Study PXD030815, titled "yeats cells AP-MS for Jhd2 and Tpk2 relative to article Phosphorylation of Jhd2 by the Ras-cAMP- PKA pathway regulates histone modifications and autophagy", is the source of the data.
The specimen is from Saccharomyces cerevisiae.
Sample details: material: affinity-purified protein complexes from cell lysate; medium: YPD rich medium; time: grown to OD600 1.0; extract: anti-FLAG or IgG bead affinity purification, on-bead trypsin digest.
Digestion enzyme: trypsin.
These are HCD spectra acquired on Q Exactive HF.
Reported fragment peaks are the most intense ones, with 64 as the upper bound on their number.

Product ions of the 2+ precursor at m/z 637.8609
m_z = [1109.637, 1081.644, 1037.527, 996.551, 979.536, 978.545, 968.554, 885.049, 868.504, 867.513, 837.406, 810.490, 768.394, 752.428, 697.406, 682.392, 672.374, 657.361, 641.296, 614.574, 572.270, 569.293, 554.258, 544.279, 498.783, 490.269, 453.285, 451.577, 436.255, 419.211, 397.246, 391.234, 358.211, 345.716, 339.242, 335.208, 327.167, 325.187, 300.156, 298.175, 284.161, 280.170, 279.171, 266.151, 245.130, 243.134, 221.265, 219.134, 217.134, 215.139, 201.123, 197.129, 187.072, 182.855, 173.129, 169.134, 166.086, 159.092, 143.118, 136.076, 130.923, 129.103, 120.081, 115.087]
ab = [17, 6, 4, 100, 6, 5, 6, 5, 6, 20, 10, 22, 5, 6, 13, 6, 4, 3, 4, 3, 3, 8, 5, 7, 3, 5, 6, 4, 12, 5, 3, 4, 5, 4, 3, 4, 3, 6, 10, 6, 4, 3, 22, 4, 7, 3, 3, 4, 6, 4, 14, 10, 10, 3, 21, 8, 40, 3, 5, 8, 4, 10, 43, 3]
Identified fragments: 166.09 is y1, 279.17 is y2, 339.24 is b3, 453.29 is b4, 697.41 is b6, 810.49 is b7, 867.51 is b8, 996.55 is b9, 498.78 is b9++, 1109.64 is b10, 436.26 is b4-NH3, 978.55 is b9-H2O, 979.54 is b9-NH3, 490.27 is b9-NH3++, 968.55 is a9, 1081.64 is a10, 187.07 is int GE, 215.14 is int EL-CO, 217.13 is int PF-CO, 243.13 is int EL, 245.13 is int PF, 300.16 is int LGE, 325.19 is int PLN, 358.21 is int PFL, 544.28 is int PFLGE, 657.36 is int PFLGEL, 682.39 is int PLNPFL, 120.08 is F immonium
Sequences that fit:
#1 KPLNPFLGELF (99%)
Mods: none; Calculated monoisotopic mass: 1273.7071 Da; Matched intensity: 66%; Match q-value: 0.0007; Source protein: Oxysterol-binding protein homolog 4 (KES1, P35844); Organism: Saccharomyces cerevisiae; Peptide ends: one end was not made by the enzyme